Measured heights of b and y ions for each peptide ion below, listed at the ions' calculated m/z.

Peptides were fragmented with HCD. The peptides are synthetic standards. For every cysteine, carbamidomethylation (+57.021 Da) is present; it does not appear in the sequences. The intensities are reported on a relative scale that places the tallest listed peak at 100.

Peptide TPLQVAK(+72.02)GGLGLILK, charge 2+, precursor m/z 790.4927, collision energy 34
147.113 : 38.3 <y1>
199.108 : 44.7 <b2>
260.197 : 36.6 <y2>
312.192 : 42.0 <b3>
373.281 : 15.7 <y3>
440.250 : 68.4 <b4>
462.761 : 4.7 <b9++>
486.365 : 8.1 <y4>
539.319 : 26.7 <b5>
543.386 : 24.7 <y5>
547.814 : 8.5 <b11++>
610.356 : 11.1 <b6>
656.471 : 5.6 <y6>
713.492 : 13.2 <y7>
739.969 : 4.2 <y14++>
770.513 : 67.0 <y8>
810.472 : 8.9 <b7>
924.515 : 8.3 <b9>
970.630 : 40.5 <y9>
1037.599 : 4.9 <b10>
1041.667 : 100.0 <y10>
1094.620 : 17.6 <b11>
1140.735 : 57.3 <y11>
1207.704 : 5.8 <b12>
1268.794 : 25.3 <y12>
1381.878 : 17.6 <y13>

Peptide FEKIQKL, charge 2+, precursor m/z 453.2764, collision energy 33
132.102 : 40.0 <y1>
260.197 : 79.0 <y2>
277.118 : 51.0 <b2>
315.221 : 21.0 <y5++>
379.742 : 7.0 <y6++>
387.729 : 7.0 <b6++>
388.255 : 35.0 <y3>
405.213 : 21.0 <b3>
501.340 : 36.0 <y4>
518.297 : 47.0 <b4>
629.434 : 100.0 <y5>
646.356 : 24.0 <b5>
758.477 : 49.0 <y6>
774.451 : 6.0 <b6>

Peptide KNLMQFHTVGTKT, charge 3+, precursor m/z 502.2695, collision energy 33
120.066 : 100.0 <y1>
243.145 : 11.5 <b2>
248.160 : 19.2 <y2>
356.229 : 7.7 <b3>
372.206 : 7.7 <y7++>
406.230 : 19.2 <y4>
445.740 : 3.8 <y8++>
450.231 : 23.1 <b7++>
500.755 : 26.9 <b8++>
505.298 : 15.4 <y5>
550.289 : 7.7 <b9++>
575.290 : 15.4 <y10++>
578.800 : 15.4 <b10++>
606.346 : 23.1 <y6>
615.328 : 11.5 <b5>
629.324 : 15.4 <b11++>
631.832 : 11.5 <y11++>
688.853 : 11.5 <y12++>
693.372 : 7.7 <b12++>
743.405 : 11.5 <y7>
762.397 : 15.4 <b6>
890.473 : 7.7 <y8>
899.456 : 7.7 <b7>
1018.532 : 3.8 <y9>
1149.572 : 7.7 <y10>

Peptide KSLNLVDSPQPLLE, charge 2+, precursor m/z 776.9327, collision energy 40
148.060 : 34.0 <y1>
216.134 : 4.0 <b2>
261.145 : 100.0 <y2>
329.218 : 7.0 <b3>
374.229 : 6.0 <y3>
385.724 : 3.0 <b7++>
429.240 : 9.0 <b8++>
443.261 : 13.0 <b4>
471.281 : 57.0 <y4>
477.766 : 6.0 <b9++>
541.796 : 3.0 <b10++>
556.345 : 34.0 <b5>
590.322 : 8.0 <b11++>
655.414 : 46.0 <b6>
696.393 : 3.0 <y6>
770.441 : 42.0 <b7>
857.473 : 78.0 <b8>
954.525 : 10.0 <b9>
1082.584 : 69.0 <b10>
1292.721 : 3.0 <b12>

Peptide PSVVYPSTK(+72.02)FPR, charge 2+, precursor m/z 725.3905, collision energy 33
175.119 : 8.2 <y1>
185.092 : 21.3 <b2>
272.172 : 4.4 <y2>
284.160 : 39.6 <b3>
383.229 : 18.7 <b4>
404.222 : 1.1 <y6++>
419.240 : 1.6 <y3>
452.748 : 4.9 <y7++>
534.280 : 2.1 <y8++>
546.292 : 2.8 <b5>
619.356 : 1.0 <y4>
720.404 : 2.3 <y5>
730.377 : 0.8 <b7>
807.436 : 7.1 <y6>
904.489 : 100.0 <y7>
1067.552 : 52.5 <y8>
1166.620 : 24.0 <y9>
1265.689 : 6.4 <y10>
1352.721 : 8.1 <y11>

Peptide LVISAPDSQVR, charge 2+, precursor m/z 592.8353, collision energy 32
175.119 : 5.0 <y1>
213.160 : 68.0 <b2>
274.187 : 1.0 <y2>
326.244 : 6.0 <b3>
351.182 : 20.0 <y6++>
386.701 : 10.0 <y7++>
413.276 : 4.0 <b4>
484.313 : 2.0 <b5>
486.759 : 3.0 <y9++>
489.278 : 25.0 <y4>
604.305 : 4.0 <y5>
701.358 : 100.0 <y6>
772.395 : 27.0 <y7>
859.427 : 79.0 <y8>
972.511 : 57.0 <y9>
1071.579 : 2.0 <y10>

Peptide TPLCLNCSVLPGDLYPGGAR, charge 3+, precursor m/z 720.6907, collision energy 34
175.119 : 100.0 <y1>
199.108 : 8.3 <b2>
312.192 : 37.5 <b3>
472.222 : 16.3 <b4>
946.412 : 58.5 <b8>
1255.617 : 38.1 <b11>